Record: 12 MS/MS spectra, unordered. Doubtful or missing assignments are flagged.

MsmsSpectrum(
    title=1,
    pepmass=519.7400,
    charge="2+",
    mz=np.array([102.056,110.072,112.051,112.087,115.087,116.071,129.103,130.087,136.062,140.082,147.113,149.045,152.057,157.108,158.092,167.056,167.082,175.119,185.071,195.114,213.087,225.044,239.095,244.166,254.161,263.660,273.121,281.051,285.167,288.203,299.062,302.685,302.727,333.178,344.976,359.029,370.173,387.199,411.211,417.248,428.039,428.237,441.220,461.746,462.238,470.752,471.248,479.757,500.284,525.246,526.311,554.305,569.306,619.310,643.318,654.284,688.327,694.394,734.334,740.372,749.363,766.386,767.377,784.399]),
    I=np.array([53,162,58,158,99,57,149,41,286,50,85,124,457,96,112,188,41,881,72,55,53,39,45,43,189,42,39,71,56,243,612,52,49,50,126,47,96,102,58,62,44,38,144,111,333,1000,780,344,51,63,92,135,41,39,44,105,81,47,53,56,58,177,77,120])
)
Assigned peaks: 175.119 (y1 +R); 387.199 (y3 +PD); 500.284 (y4 +L); 157.108 (y1-H2O); 158.092 (y1-NH3); 273.121 (y2-NH3); 370.173 (y3-NH3); 569.306 (y5-H3PO4); 784.399 (y7-H3PO4); 441.220 (b4-H3PO4); 554.305 (b5-H3PO4); 766.386 (b7-H3PO4); 470.752 (parent-H3PO4 2+); 112.087 (Imm-R-NH3)
Interpretation: RTNS[Phospho]LPDR
Probability: 95%
Next best: RT[Phospho]NSLPDR, 5%
The site of the modification is ambiguous.
Precursor error: -0.1 ppm | Bond coverage: 3 of 7 | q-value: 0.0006

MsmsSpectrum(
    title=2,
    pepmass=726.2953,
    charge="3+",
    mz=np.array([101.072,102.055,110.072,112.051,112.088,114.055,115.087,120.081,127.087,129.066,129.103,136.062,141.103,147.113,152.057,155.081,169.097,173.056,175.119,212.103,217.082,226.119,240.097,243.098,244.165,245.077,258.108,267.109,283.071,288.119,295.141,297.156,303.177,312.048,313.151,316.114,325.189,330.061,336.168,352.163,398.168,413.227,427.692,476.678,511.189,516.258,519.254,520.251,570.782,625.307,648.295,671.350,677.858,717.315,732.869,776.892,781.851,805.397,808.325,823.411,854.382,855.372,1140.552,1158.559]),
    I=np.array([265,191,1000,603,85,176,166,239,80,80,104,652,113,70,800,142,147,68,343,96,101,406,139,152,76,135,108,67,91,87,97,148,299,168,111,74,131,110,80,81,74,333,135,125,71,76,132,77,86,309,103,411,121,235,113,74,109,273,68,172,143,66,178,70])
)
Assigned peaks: 175.119 (y1 +R); 303.177 (y2 +Q); 519.254 (y4 +SE); 648.295 (y5 +E); 476.678 (y7 2+ +HS[Phospho]); 114.055 (b1 +[Acetyl]-A); 243.098 (b2 +E); 808.325 (b7); 717.315 (y6-H3PO4); 854.382 (y7-H3PO4); 427.692 (y7-H3PO4 2+); 101.072 (Imm-Q); 102.055 (Imm-E); 110.072 (Imm-H); 112.088 (Imm-R-NH3); 120.081 (Imm-F)
Interpretation: [Acetyl]-AEQEHNGVNGFHS[Phospho]ESEQR
Probability: 99%
Precursor error: +1.5 ppm | Bond coverage: 8 of 17 | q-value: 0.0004

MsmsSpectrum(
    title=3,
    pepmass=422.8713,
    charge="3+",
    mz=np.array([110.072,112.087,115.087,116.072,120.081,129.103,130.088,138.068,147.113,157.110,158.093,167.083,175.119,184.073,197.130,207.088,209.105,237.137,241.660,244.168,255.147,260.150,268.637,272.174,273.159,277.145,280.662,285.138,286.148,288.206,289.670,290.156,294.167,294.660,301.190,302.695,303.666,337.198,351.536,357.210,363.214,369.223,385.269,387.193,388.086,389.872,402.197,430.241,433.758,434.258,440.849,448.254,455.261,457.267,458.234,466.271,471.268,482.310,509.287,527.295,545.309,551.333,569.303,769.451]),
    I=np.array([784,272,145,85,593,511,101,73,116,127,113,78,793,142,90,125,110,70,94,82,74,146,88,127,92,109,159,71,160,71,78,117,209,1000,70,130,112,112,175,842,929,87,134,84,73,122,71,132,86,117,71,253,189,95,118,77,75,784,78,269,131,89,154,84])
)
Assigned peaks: 175.119 (y1 +R); 448.254 (y4 +SSV); 545.309 (y5 +P); 273.159 (y5 2+); 337.198 (b3 +KAH); 157.110 (y1-H2O); 158.093 (y1-NH3); 430.241 (y4-H2O); 527.295 (y5-H2O); 277.145 (b5-H3PO4 2+); 110.072 (Imm-H); 112.087 (Imm-R-NH3); 120.081 (Imm-F)
Interpretation: KAHFS[Phospho]APSSVR
Probability: 99%
Precursor error: +0.2 ppm | Bond coverage: 4 of 10 | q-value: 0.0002

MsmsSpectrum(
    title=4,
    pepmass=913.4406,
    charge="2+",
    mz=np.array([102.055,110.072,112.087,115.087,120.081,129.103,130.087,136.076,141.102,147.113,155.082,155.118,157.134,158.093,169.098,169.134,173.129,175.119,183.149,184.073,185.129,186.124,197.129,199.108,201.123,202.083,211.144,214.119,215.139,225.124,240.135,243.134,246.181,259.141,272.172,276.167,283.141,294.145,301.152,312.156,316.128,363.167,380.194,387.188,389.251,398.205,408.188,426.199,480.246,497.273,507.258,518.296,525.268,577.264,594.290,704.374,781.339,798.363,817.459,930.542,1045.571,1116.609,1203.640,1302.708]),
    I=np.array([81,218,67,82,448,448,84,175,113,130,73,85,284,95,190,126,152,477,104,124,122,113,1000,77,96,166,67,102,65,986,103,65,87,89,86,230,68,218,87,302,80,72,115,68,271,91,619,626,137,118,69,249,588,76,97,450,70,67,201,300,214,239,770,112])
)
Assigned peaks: 175.119 (y1 +R); 276.167 (y2 +T); 389.251 (y3 +I); 518.296 (y4 +E); 704.374 (y5 +W); 817.459 (y6 +I); 930.542 (y7 +L); 1045.571 (y8 +D); 1116.609 (y9 +A); 1203.640 (y10 +S); 1302.708 (y11 +V); 243.134 (b2 +[Acetyl]-SL); 158.093 (y1-NH3); 259.141 (y2-NH3); 225.124 (b2-H2O); 312.156 (b3-H3PO4); 426.199 (b4-H3PO4); 525.268 (b5-H3PO4); 798.363 (b8-H3PO4); 102.055 (a1); 215.139 (a2); 186.124 (internal NV-CO); 214.119 (internal NV); 283.141 (internal NVS-H2O); 301.152 (internal NVS); 316.128 (internal WE); 387.188 (internal SADL); 112.087 (Imm-R-NH3)
Interpretation: [Acetyl]-SLS[Phospho]NVSADLIWEITR
Probability: 80%
Next best: [Acetyl]-S[Phospho]LSNVSADLIWEITR, 20%
The site of the modification is ambiguous.

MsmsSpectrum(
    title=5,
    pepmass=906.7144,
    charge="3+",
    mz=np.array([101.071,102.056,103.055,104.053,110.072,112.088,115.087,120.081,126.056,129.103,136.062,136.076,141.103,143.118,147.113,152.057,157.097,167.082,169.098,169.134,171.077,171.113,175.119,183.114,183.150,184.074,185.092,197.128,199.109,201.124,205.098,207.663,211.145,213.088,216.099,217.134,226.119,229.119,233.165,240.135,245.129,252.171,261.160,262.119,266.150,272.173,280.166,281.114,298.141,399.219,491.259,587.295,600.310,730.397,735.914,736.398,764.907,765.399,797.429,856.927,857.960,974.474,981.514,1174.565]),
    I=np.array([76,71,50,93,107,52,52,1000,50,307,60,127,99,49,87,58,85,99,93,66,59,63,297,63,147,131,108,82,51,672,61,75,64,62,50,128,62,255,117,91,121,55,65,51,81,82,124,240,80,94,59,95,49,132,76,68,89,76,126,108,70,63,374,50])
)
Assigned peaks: 175.119 (y1 +R); 587.295 (y5); 797.429 (y7 +PL); 399.219 (y7 2+); 981.514 (y9 +PS); 491.259 (y9 2+); 229.119 (b2 +DL); 298.141 (b3-H2O); 201.124 (a2); 157.097 (internal PS-CO); 167.082 (internal PS-H2O); 169.134 (internal PV-CO); 183.150 (internal PL-CO); 185.092 (internal PS); 197.128 (internal PV); 211.145 (internal PL); 104.053 (Imm-M); 110.072 (Imm-H); 112.088 (Imm-R-NH3); 120.081 (Imm-F); 136.076 (Imm-Y)
Interpretation: DLSSMYDFDGAGDS[Phospho]PVPSPLSSHTR
Probability: 40%
Next best: DLSS[Phospho]MYDFDGAGDSPVPSPLSSHTR, 5%; DLS[Phospho]SMYDFDGAGDSPVPSPLSSHTR, 5%; DLSSMY[Phospho]DFDGAGDSPVPSPLSSHTR, 5%
The site of the modification is ambiguous.

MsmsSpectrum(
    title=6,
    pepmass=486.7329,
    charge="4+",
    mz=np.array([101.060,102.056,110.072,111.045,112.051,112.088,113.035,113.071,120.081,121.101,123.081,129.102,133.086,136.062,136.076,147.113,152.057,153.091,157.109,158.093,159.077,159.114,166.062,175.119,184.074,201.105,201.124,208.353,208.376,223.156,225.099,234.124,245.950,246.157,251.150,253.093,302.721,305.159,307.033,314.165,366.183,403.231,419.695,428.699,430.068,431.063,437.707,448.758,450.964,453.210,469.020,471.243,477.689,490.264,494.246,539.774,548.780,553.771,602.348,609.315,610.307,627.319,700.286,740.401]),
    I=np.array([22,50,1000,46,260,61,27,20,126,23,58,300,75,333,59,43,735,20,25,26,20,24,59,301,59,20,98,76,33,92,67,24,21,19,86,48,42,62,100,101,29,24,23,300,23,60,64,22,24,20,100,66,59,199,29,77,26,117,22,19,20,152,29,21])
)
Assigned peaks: 175.119 (y1 +R); 403.231 (y3 +ID); 490.264 (y4 +S); 627.319 (y5 +H); 314.165 (y5 2+); 740.401 (y6 +I); 157.109 (b2 2+ +RR); 477.689 (b7 2+); 158.093 (y1-NH3); 609.315 (y5-H2O); 305.159 (y5-H2O 2+); 428.699 (b7-H3PO4 2+); 553.771 (b9-H3PO4 2+); 453.210 (internal HSID); 102.056 (Imm-E); 110.072 (Imm-H); 112.088 (Imm-R-NH3)
Interpretation: RRTEES[Phospho]DIHIHSIDR
Probability: 70%
Next best: RRT[Phospho]EESDIHIHSIDR, 25%
The site of the modification is ambiguous.

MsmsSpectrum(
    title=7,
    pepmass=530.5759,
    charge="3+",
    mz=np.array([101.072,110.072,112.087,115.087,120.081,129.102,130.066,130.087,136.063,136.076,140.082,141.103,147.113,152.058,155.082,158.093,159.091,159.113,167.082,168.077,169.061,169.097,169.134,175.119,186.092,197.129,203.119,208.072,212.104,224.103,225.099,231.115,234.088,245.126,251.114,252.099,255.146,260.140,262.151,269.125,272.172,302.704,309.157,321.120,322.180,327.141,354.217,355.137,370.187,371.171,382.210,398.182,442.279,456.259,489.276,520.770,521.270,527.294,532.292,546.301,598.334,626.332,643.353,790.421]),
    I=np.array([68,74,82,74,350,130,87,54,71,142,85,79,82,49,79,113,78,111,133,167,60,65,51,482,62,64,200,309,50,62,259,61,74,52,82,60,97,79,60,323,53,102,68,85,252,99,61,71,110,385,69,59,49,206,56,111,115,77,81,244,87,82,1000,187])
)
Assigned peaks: 175.119 (y1 +R); 272.172 (y2 +P); 456.259 (y4 +PS); 527.294 (y5 +A); 598.334 (y6 +A); 158.093 (y1-NH3); 255.146 (y2-NH3); 269.125 (b3-H2O); 101.072 (Imm-Q); 112.087 (Imm-R-NH3); 159.091 (Imm-W)
Interpretation: AQSS[Phospho]PTGPWAAPSPR
Probability: 45%
Next best: AQS[Phospho]SPTGPWAAPSPR, 35%; AQSSPT[Phospho]GPWAAPSPR, 15%
The site of the modification is ambiguous.

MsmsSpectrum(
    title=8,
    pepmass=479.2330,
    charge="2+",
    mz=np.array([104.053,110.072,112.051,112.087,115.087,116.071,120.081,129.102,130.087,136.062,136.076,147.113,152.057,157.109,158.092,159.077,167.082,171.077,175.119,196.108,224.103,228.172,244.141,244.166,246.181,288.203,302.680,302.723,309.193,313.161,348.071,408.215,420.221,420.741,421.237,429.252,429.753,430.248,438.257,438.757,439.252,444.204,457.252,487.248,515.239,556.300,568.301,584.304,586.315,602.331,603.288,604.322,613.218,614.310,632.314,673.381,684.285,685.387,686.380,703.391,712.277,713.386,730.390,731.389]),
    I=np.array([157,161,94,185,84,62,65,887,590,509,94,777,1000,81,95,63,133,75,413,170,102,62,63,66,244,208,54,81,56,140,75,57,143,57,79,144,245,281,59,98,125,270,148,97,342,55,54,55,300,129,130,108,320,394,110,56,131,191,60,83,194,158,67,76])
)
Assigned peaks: 147.113 (y1 +K); 246.181 (y2 +V); 244.141 (b2 +RS); 613.218 (b5 +S[Phospho]MA); 129.102 (y1-H2O); 130.087 (y1-NH3); 228.172 (y2-H2O); 313.161 (b3-H3PO4); 444.204 (b4-H3PO4); 515.239 (b5-H3PO4); 614.310 (b6-H3PO4); 430.248 (parent-H3PO4 2+); 104.053 (Imm-M); 112.087 (Imm-R-NH3)
Interpretation: RSS[Phospho]MAVVK
Probability: 90%
Next best: RS[Phospho]SMAVVK, 10%
The site of the modification is ambiguous.
Precursor error: -0.0 ppm | Bond coverage: 4 of 7 | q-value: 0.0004

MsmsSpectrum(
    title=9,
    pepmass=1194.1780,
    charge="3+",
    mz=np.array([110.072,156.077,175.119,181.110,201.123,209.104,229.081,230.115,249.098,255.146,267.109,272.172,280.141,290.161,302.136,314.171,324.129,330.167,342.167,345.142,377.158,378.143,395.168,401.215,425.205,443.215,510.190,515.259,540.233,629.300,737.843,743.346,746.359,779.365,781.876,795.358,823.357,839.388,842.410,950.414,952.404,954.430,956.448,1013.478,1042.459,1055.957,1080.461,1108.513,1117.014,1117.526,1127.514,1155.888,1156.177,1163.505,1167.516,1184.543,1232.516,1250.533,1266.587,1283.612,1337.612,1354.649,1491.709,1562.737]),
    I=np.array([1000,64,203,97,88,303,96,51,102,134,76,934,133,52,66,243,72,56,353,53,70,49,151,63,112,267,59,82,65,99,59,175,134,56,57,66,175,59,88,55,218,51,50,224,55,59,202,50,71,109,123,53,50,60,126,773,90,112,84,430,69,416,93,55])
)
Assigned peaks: 175.119 (y1 +R); 272.172 (y2 +P); 401.215 (y3 +E); 515.259 (y4 +N); 629.300 (y5 +N); 743.346 (y6 +N); 842.410 (y7 +V); 956.448 (y8 +N); 1013.478 (y9 +G); 1127.514 (y10 +N); 1184.543 (y11 +G); 1283.612 (y12 +V); 1354.649 (y13 +A); 1491.709 (y14 +H); 746.359 (y14 2+); 1562.737 (y15 +A); 781.876 (y15 2+); 839.388 (y16 2+ +D); 1117.014 (y21 2+); 229.081 (b2 +[Acetyl]-AD); 342.167 (b3 +I); 443.215 (b4 +T); 823.357 (b7 +DQH); 952.404 (b8 +E); 1080.461 (b9 +Q); 255.146 (y2-NH3); 1167.516 (y11-NH3); 1266.587 (y12-NH3); 1337.612 (y13-NH3); 737.843 (y14-NH3 2+); 1108.513 (y21-NH3 2+); 425.205 (b4-H2O); 540.233 (b5-H2O); 1163.505 (b10-H2O); 1250.533 (b11-H3PO4); 314.171 (a3); 181.110 (internal AH-CO); 209.104 (internal AH); 230.115 (internal QT); 249.098 (internal HE-H2O); 267.109 (internal HE); 280.141 (internal AHA); 324.129 (internal DAH); 330.167 (internal DIT); 345.142 (internal TDQ); 377.158 (internal QHE-H2O); 395.168 (internal QHE); 110.072 (Imm-H)
Interpretation: [Acetyl]-ADITDQHEQTS[Phospho]PTELDDAHAVGNGNVNNNEPR
Probability: 75%
Next best: [Acetyl]-ADITDQHEQT[Phospho]SPTELDDAHAVGNGNVNNNEPR, 20%
The site of the modification is ambiguous.

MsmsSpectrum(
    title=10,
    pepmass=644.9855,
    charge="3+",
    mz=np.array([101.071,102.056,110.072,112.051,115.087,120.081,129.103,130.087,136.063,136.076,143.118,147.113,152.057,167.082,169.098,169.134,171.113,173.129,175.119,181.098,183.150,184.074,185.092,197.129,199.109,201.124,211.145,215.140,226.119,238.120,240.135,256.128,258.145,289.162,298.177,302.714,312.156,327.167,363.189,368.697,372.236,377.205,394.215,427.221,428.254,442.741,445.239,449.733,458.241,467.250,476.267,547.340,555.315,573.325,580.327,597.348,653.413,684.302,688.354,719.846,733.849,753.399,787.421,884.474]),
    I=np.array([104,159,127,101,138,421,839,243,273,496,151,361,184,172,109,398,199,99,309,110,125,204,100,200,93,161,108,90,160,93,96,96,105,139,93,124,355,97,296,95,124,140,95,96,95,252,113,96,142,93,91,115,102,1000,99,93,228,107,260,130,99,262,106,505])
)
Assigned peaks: 147.113 (y1 +K); 363.189 (y3 +SE); 573.325 (y5 +PL); 688.354 (y6 +D); 787.421 (y7 +V); 394.215 (y7 2+); 884.474 (y8 +P); 442.741 (y8 2+); 372.236 (b3 +KSR); 597.348 (b5 +PQ); 129.103 (y1-H2O); 130.087 (y1-NH3); 258.145 (y2-H2O); 555.315 (y5-H2O); 199.109 (b2-NH3); 580.327 (b5-NH3); 753.399 (b7-H3PO4); 377.205 (b7-H3PO4 2+); 298.177 (internal TPV); 312.156 (internal PVD); 427.221 (internal PLSE); 101.071 (Imm-Q); 102.056 (Imm-E)
Interpretation: KSRPQSS[Phospho]PTPVDPLSEK
Probability: 75%
Next best: KSRPQS[Phospho]SPTPVDPLSEK, 20%
The site of the modification is ambiguous.

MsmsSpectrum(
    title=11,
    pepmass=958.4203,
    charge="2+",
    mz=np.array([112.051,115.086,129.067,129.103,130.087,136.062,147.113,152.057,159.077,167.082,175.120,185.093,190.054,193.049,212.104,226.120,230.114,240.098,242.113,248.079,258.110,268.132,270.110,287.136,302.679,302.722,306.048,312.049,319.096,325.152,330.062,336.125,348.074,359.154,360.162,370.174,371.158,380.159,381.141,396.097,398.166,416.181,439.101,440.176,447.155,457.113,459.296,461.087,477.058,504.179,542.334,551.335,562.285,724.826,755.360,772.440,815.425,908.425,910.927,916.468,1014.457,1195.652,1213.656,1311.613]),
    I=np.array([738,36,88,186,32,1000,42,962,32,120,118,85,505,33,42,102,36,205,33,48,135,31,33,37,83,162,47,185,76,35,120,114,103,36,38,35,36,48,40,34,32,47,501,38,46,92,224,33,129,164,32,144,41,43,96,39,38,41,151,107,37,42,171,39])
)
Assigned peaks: 147.113 (y1 +K); 459.296 (y4 +PSK); 1014.457 (y9); 1311.613 (y12 +PSI); 190.054 (b1 +[Acetyl]-M[Oxidation]); 319.096 (b2 +E); 447.155 (b3 +Q); 504.179 (b4 +G); 129.103 (y1-H2O); 130.087 (y1-NH3); 542.334 (y5-H3PO4); 815.425 (y8-H3PO4); 916.468 (y9-H3PO4); 1213.656 (y12-H3PO4); 440.176 (b4-CH4SO)
Interpretation: [Acetyl]-M[Oxidation]EQGTPSITGSET[Phospho]PSKK
Probability: 85%
Next best: [Acetyl]-M[Oxidation]EQGTPSITGS[Phospho]ETPSKK, 10%
The site of the modification is ambiguous.
Precursor error: -1.1 ppm | Bond coverage: 8 of 16

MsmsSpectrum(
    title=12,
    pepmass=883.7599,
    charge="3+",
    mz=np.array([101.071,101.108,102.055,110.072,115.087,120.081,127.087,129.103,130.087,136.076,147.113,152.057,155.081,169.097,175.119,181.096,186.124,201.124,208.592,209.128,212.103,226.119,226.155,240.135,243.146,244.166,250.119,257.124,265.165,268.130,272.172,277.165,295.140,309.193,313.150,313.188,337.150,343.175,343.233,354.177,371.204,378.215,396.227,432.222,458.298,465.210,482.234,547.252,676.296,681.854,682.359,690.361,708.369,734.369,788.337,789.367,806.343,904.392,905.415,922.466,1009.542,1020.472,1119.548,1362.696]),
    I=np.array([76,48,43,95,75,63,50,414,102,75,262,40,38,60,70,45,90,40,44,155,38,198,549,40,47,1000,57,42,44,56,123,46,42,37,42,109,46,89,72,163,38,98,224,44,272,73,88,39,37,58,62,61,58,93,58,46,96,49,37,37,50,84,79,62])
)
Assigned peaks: 147.113 (y1 +K); 244.166 (y2 +P); 343.233 (y3 +V); 1009.542 (y9); 1362.696 (y12 +PQQ); 681.854 (y12 2+); 922.466 (y16 2+); 226.155 (b2 +KP); 313.188 (b3 +S); 806.343 (b7); 129.103 (y1-H2O); 130.087 (y1-NH3); 209.128 (b2-NH3); 396.227 (b4-H3PO4); 708.369 (b7-H3PO4); 788.337 (b7-H2O); 101.108 (a1); 201.124 (internal LS); 226.119 (internal QP); 257.124 (internal QQ); 295.140 (internal PSQ-H2O); 313.150 (internal PSQ); 354.177 (internal QPQ); 482.234 (internal QPQQ); 101.071 (Imm-Q); 102.055 (Imm-E); 110.072 (Imm-H); 682.359 (y12 2+ 13C)
Interpretation: KPST[Phospho]PSQPQQQPQQHELSAEVPK
Probability: 80%
Next best: KPS[Phospho]TPSQPQQQPQQHELSAEVPK, 5%
The site of the modification is ambiguous.

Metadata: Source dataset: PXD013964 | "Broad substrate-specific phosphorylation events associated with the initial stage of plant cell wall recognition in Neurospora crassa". Species: Neurospora crassa. The study asks how Neurospora crassa changes protein phosphorylation in the first minutes after sensing plant cell wall-related sugars. Sucrose-grown wild-type mycelium was starved briefly, then shifted for 2 min to D-galacturonic acid plus L-rhamnose, D-glucose, D-xylose, cellobiose or glucomannodextrins, or kept for 1 h without carbon, with 4 biological replicates. Global proteome and IMAC-enriched phosphoproteome were measured label-free. Digested with trypsin. What were the spectra measured on? Q Exactive.